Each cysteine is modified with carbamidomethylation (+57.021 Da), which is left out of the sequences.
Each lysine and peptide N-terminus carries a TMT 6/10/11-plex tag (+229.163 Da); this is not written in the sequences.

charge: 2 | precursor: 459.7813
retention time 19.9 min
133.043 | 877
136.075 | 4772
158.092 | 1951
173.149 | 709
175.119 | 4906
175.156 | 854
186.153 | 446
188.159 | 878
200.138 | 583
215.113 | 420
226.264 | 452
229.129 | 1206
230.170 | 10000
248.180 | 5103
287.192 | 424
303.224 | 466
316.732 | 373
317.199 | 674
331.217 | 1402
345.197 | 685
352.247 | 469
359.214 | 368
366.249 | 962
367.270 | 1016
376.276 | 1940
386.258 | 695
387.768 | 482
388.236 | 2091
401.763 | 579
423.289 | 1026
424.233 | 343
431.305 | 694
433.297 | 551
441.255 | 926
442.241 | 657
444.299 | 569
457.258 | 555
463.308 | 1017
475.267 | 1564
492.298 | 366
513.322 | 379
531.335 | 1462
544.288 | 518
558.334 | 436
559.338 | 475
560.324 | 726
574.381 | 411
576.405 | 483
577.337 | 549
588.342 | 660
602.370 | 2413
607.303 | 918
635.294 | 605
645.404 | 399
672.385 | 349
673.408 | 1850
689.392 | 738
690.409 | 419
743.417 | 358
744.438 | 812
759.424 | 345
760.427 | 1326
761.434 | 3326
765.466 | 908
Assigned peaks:
158.092 y1-NH3
175.119 y1
229.129 y2-NH3
230.170 tag ion
303.224 a1
317.199 y3
331.217 b1
388.236 y4
444.299 b2
457.258 y5-H2O
475.267 y5
513.322 b3-H2O
531.335 b3
588.342 y6
602.370 b4
673.408 b5
744.438 b6
Sequence: TLSAAAR, probability 0.98
Mods: only the fixed ones; Molecular formula: C36[13C]4H72N11[15N]O12; Calculated monoisotopic mass: 917.5497 Da; Matched intensity: 44%; Bonds covered: 6 of 6; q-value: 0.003; Source protein: Disks large homolog 5 (DLG5, Q8TDM6); Taxon: Homo sapiens; Observed mass: 917.548 Da; Stretches of unproven order: none

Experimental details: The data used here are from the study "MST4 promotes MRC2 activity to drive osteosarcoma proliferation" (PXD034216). Material from Homo sapiens was analysed. The protease used was trypsin. Peptides were fragmented with HCD and the spectra were recorded on Orbitrap Fusion.